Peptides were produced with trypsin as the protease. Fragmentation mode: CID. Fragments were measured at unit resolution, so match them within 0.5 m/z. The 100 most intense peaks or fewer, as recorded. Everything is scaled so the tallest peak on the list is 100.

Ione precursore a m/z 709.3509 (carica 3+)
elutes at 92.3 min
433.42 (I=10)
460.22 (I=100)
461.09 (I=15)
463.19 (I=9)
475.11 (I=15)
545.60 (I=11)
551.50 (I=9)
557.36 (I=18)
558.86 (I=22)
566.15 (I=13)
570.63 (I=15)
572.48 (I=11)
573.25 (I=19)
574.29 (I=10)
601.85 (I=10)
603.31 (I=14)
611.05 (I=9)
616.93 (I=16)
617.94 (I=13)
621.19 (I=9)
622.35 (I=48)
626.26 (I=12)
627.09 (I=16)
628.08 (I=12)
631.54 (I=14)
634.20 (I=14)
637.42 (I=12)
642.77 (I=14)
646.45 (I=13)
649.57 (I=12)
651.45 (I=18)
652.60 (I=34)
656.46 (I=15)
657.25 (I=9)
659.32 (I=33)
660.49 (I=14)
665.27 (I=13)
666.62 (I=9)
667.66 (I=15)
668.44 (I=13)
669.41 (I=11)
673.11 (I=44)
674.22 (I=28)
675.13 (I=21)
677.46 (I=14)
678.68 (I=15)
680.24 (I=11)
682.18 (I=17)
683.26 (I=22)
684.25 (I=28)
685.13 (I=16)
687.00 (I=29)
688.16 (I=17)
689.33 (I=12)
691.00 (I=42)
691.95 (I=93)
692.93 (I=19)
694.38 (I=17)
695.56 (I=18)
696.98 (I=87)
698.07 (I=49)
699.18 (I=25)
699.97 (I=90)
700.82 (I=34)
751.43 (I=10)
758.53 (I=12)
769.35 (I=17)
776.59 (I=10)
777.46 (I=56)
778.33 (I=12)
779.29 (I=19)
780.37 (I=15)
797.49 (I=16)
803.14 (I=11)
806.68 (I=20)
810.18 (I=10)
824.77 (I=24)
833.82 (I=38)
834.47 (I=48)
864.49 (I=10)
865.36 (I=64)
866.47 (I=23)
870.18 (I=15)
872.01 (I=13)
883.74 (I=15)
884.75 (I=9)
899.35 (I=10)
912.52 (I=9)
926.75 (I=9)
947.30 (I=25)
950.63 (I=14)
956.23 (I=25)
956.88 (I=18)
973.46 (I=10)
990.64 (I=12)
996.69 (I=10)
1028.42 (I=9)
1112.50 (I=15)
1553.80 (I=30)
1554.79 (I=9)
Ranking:
1) TILENILMDSMYEIPDTK (90%)
Precursor mass error: -0.7 ppm
Bonds covered: 5 of 17
Precursor neutral mass: 2125.031 Da
Order not shown by the fragments: T1-L7, M8-M11, Y12-E13, P15-T17
Annotated peaks: 460.22 = y4; 573.25 = y5; 865.36 = y7; 665.27 = y11++; 797.49 = b7; 631.54 = b11++; 1553.80 = b13; 777.46 = b13++; 833.82 = b14++; 990.64 = b17++; 622.35 = b11-H2O++; 684.25 = b6 or y6-H2O; 461.09 = y4 M+1; 574.29 = y5 M+1; 866.47 = y7 M+1; 1554.79 = b13 M+1